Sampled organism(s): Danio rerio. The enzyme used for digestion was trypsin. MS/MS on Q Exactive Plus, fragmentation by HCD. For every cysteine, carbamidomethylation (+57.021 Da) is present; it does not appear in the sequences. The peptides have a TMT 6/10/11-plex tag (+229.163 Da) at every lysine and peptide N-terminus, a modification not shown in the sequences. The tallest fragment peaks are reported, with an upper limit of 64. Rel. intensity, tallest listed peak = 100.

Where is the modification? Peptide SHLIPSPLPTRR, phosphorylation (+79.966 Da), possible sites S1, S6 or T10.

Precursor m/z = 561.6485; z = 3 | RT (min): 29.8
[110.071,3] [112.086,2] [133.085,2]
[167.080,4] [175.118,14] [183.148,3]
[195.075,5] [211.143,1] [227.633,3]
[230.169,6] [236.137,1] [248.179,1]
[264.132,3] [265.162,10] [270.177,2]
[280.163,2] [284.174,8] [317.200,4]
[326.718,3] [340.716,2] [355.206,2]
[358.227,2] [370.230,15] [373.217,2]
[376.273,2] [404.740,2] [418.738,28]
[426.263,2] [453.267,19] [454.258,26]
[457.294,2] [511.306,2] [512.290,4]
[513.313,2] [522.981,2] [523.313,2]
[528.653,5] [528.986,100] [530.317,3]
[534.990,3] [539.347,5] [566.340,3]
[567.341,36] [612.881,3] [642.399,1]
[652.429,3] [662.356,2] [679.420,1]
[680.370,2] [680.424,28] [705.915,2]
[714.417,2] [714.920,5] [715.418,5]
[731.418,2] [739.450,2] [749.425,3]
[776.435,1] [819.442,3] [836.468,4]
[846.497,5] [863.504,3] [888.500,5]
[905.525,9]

The peptide is SHLIPS(+79.97)PLPTRR, with the modification on S6. Putting the modification on S6 matches y4²⁺ at 265.162, y6²⁺ at 370.230 and y6 at 739.450; putting it on T10 does not. The observation of b2 at 454.258, b3 at 567.341 and b4 at 680.424 is consistent with S6 and inconsistent with S1.

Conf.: 99%
Matched peaks:
- y1, 175.118
- y4²⁺, 265.162
- y5, 642.399
- y6, 739.450
- y6²⁺, 370.230
- b1, 317.200
- b2, 454.258
- b2²⁺, 227.633
- b3, 567.341
- b3²⁺, 284.174
- b4, 680.424
- b4²⁺, 340.716
- y4-H2O, 511.306
- y4-NH3, 512.290
- y7-H3PO4²⁺, 404.740
- y8-H3PO4, 905.525
- y8-H3PO4²⁺, 453.267
- b6-H3PO4, 846.497
- b11-H3PO4²⁺, 705.915
- a2, 426.263
- a3, 539.347
- a4, 652.429
- precursor-H3PO4³⁺, 528.986
- int. IP-CO, 183.148
- int. IP, 211.143
- int. PTR, 355.206
- immonium H, 110.071
- immonium R-NH3, 112.086
- whole tag, 230.169